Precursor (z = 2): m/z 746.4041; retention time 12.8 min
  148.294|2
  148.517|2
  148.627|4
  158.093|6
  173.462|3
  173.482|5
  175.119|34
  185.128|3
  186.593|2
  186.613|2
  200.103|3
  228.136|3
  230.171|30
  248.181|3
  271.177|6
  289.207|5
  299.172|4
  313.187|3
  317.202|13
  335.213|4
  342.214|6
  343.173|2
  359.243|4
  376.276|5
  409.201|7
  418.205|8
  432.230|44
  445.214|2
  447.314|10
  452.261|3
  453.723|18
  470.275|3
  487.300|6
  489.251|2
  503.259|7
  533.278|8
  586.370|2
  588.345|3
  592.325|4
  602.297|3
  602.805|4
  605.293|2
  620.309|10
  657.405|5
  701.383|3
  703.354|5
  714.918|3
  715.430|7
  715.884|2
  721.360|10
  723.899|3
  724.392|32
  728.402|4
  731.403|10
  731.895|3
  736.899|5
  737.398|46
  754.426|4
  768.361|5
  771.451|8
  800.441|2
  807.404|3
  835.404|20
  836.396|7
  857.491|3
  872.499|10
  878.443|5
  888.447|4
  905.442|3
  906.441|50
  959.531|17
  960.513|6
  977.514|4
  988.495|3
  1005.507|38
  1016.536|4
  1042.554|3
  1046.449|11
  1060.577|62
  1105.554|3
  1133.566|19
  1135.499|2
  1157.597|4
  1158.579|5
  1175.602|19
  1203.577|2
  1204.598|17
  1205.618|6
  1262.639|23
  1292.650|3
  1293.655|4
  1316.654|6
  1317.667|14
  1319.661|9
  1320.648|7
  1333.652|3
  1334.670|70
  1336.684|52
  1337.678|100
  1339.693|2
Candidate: (tmt)-SDTSTNAVQALR
Certainty: very high
Molecular formula: C58[13C]4H107N18[15N]O23; Precursor error: +3.0 ppm; Backbone bonds with an ion: 11 of 11; Protein match: Uncharacterized protein (CHLRE_17g718650v5, A0A2K3CQ53); Order not shown by the fragments: none
Peak identities: {"175.119": "y1", "359.243": "y3", "487.300": "y4", "586.370": "y5", "657.405": "y6", "771.451": "y7", "872.499": "y8", "959.531": "y9", "1060.577": "y10", "1175.602": "y11", "317.202": "b1", "432.230": "b2", "533.278": "b3", "620.309": "b4", "721.360": "b5", "835.404": "b6", "906.441": "b7", "1005.507": "b8", "1133.566": "b9", "1204.598": "b10", "158.093": "y1-NH3", "271.177": "y2-NH3", "342.214": "y3-NH3", "470.275": "y4-NH3", "754.426": "y7-NH3", "1042.554": "y10-H2O", "1157.597": "y11-H2O", "1158.579": "y11-NH3", "602.297": "b4-H2O", "703.354": "b5-H2O", "988.495": "b8-NH3", "289.207": "a1", "807.404": "a6", "878.443": "a7", "977.514": "a8", "737.398": "parent-H2O^2", "185.128": "internal-AL", "200.103": "internal-QA", "228.136": "internal-VQ", "299.172": "internal-AVQ", "313.187": "internal-QAL", "230.171": "intact tag"}

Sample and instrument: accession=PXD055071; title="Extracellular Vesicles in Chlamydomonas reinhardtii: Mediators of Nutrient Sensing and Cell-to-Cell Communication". The sample was taken from Chlamydomonas reinhardtii. Cells grown in TAP or nitrogen-free TAP under continuous light at 25 °C; extracellular vesicles isolated from culture medium and proteins analysed by LC-MS/MS on an Orbitrap Fusion. Recorded for this sample: material: extracellular vesicles from culture medium. Proteins were subjected to digestion with trypsin. Fragmentation: HCD; instrument: Orbitrap Fusion.